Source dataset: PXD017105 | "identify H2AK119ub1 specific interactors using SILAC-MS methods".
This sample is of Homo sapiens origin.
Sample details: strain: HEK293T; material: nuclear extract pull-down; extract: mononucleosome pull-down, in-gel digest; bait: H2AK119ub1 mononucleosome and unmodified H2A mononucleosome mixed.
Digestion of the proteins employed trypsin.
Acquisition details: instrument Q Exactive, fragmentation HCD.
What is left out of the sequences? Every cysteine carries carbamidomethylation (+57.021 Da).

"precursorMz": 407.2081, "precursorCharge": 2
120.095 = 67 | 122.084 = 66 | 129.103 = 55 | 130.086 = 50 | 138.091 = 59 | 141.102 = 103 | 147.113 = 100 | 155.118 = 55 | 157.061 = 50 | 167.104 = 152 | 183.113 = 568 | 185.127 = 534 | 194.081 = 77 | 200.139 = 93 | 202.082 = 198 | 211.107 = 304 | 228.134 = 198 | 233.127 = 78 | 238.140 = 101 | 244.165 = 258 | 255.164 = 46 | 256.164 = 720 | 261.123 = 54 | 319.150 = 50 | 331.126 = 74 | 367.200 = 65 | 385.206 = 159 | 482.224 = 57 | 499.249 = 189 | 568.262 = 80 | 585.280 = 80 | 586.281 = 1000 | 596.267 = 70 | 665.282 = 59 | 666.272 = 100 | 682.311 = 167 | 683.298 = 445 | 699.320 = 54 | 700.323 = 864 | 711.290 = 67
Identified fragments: 185.13 -> y1+, 256.16 -> y2+, 385.21 -> y3+, 499.25 -> y4+, 586.28 -> y5+, 700.32 -> y6+, 228.13 -> b2+, 367.20 -> y3-H2O+, 482.22 -> y4-NH3+, 682.31 -> y6-H2O+, 683.30 -> y6-NH3+, 211.11 -> b2-NH3+, 200.14 -> a2+, 202.08 -> internal NS, 331.13 -> internal SNE
Sequence: LNSNEAR[Label:13C(6)15N(4)], 0.99
Share of listed intensity explained: 67%
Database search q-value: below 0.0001
Source protein: DNA-dependent protein kinase catalytic subunit (PRKDC, P78527)
Location: 3456-3462
Species: Homo sapiens
Order taken from the database: none